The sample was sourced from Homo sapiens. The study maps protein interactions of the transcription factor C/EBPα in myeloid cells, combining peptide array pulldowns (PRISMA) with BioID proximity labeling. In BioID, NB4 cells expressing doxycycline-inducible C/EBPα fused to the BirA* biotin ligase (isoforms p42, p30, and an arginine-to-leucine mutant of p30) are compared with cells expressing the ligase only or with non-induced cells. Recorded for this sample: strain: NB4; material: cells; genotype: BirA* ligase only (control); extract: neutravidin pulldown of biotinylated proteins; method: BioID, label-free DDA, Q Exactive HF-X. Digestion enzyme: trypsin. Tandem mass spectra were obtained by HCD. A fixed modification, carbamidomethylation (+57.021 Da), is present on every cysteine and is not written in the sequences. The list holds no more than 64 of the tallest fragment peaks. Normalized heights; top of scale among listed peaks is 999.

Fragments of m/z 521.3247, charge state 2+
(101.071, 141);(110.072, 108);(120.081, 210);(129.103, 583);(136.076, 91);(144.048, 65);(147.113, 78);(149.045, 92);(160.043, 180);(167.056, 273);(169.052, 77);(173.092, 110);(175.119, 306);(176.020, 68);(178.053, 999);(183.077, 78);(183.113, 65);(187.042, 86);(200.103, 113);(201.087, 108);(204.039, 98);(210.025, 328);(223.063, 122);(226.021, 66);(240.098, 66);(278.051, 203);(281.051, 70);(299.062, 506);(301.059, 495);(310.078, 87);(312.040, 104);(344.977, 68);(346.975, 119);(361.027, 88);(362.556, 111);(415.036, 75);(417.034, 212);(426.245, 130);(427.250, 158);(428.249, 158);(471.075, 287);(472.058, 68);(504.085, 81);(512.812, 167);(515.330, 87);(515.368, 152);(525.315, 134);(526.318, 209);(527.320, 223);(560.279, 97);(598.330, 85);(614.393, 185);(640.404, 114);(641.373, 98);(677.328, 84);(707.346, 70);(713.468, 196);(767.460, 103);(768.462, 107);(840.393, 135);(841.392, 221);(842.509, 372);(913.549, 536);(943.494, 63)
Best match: KAEVVQVIR [99%]
Precursor error: +0.6 ppm | Explained intensity: 22% | Bond coverage: 6 of 8 | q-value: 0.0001 | Protein: Coiled-coil domain-containing protein 86 (CCDC86, Q9H6F5) | Protein positions: 315-323 | Order not fixed by the main ion series: Q6-I8
Ion assignments: y1 175.119, y4 515.330, y5 614.393, y6 713.468, y7 842.509, y8 913.549, b4 428.249, b5 527.320, b2-NH3 183.113, precursor-NH3++ 512.812, imm Q 101.071